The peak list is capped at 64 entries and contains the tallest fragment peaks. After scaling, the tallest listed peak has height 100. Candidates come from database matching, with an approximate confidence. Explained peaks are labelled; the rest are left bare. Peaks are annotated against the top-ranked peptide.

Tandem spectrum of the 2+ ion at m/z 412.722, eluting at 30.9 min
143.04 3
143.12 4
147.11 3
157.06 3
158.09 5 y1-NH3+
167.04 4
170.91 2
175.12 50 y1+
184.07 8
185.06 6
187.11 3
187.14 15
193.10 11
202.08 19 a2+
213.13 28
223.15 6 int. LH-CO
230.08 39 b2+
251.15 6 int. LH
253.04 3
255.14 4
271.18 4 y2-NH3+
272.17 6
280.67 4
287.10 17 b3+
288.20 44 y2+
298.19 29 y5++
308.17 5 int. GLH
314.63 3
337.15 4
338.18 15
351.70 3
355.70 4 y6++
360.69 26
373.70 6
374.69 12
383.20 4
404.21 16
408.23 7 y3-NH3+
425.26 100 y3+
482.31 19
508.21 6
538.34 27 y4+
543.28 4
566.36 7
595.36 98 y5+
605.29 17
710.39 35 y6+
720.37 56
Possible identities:
1. NDGLHIR - very high
Mods: none
Molecular formula: C34H57N13O11
Share of listed intensity explained: 62%
Cleavages seen: 6 of 6
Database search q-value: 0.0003
Neutral mass: 823.429 Da
Order not fixed by the main ion series: none

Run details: Sample source (organism): Arabidopsis thaliana. Enzyme used for proteolysis: trypsin.